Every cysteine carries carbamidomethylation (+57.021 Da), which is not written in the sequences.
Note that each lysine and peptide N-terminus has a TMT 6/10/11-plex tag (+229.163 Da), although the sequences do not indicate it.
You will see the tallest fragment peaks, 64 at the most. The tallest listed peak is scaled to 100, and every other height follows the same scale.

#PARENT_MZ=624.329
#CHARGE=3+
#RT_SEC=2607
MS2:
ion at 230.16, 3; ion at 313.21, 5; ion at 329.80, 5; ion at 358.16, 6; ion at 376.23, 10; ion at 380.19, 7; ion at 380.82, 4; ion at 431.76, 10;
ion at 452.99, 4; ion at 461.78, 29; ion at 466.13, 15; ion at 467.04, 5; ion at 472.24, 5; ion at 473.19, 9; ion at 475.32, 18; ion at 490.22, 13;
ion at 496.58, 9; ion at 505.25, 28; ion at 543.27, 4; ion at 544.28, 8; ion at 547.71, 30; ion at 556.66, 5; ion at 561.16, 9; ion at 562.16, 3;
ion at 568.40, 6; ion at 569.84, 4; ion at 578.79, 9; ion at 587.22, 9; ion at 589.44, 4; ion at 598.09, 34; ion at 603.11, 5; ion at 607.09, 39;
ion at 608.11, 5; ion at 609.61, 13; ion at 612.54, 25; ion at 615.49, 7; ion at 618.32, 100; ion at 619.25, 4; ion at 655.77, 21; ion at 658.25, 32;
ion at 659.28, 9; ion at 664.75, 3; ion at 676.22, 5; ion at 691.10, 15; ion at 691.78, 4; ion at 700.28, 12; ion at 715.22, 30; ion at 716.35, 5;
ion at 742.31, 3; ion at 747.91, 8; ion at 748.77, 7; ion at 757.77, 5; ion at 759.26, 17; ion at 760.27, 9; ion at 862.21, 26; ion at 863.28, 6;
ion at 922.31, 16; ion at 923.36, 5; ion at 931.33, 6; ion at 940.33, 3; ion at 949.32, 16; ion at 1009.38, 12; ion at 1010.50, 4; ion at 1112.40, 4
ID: TGQAAGFSYT[-18.0106]DANK
Assignment confidence: very likely
Mods: dehydration on T10 | Elemental formula: C77[13C]8H129N19[15N]2O26 | Calculated mass: 1869.9627 Da | Matched intensity: 81% | Cleavages seen: 10 of 13 | Source protein: Cytochrome c, somatic (Cycs, P62897) | Location: 41-54 | Species: Mus musculus | Observed mass: 1869.965 Da
Ions assigned: y1 at 376.23 | y5^2+ at 380.19 | b7^2+ at 431.76 | y6^2+ at 461.78 | b8-18^2+ at 466.13 | y2-18 at 472.24 | y2-17 at 473.19 | b8^2+ at 475.32 | y2 at 490.22 | y7-17^2+ or y7-18^2+ at 496.58 | y7^2+ at 505.25 | y3-18 at 543.27 | y3-17 at 544.28 | b9-18^2+ at 547.71 | b9^2+ at 556.66 | y3 at 561.16 | y3 isotope at 562.16 | y8^2+ at 578.79 | b4 at 587.22 | b10^2+ at 598.09 | y9^2+ at 607.09 | precursor-18^3+ at 618.32 | b11^2+ at 655.77 | b5 at 658.25 | b5 isotope at 659.28 | y4 at 676.22 | b12^2+ at 691.10 | b6 at 715.22 | b6 isotope at 716.35 | y5 at 759.26 | y5 isotope at 760.27 | b7 at 862.21 | b7 isotope at 863.28 | y6 at 922.31 | y6 isotope at 923.36 | b8-18 at 931.33 | b8 at 949.32 | y7 at 1009.38 | y7 isotope at 1010.50 | b9 at 1112.40

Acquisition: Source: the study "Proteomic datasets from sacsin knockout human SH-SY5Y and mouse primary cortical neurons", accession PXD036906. Species: Mus musculus. Proteins were subjected to digestion with trypsin. Fragmentation | CID. Fragments were measured at unit resolution, so match them within 0.5 m/z.